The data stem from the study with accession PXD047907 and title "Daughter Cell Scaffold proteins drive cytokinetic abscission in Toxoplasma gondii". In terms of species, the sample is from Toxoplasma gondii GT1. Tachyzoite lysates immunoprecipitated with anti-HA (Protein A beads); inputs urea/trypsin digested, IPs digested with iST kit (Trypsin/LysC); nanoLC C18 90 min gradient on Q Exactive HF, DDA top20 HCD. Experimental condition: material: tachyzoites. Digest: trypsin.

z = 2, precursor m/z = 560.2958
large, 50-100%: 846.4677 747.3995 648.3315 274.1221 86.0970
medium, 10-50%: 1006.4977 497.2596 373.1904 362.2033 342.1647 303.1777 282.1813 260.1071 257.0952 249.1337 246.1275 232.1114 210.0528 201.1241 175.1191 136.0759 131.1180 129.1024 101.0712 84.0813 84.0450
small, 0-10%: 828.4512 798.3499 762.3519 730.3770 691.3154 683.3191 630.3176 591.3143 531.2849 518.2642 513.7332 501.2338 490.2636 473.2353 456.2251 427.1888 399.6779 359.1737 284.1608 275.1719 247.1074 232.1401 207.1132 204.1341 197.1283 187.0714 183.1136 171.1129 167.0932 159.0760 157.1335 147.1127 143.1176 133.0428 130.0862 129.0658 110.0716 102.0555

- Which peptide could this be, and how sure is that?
    IC[Carbamidomethyl]VVGTQSAGK [0.99]

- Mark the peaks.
    84.0450 immonium Q-NH3
  84.0813 immonium K-NH3
  86.0970 immonium L/I
  101.0712 immonium Q
  129.0658 int(AG)
  129.1024 y1-H2O
  130.0862 y1-NH3
  133.0428 immonium C(cam)
  147.1127 y1
  159.0760 int(GT)
  204.1341 y2
  232.1114 int(C[Carbamidomethyl]V-CO)
  246.1275 a2
  260.1071 int(C[Carbamidomethyl]V)
  274.1221 b2
  275.1719 y3
  359.1737 int(C[Carbamidomethyl]VV)
  362.2033 y4
  373.1904 b3
  473.2353 y5-NH3
  490.2636 y5
  591.3143 y6
  648.3315 y7
  730.3770 y8-NH3
  747.3995 y8
  828.4512 y9-H2O
  846.4677 y9
  1006.4977 y10

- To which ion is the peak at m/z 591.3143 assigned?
  m/z 591.3143 represents y6, namely the last 6 residues (TQSAGK), charge 1+.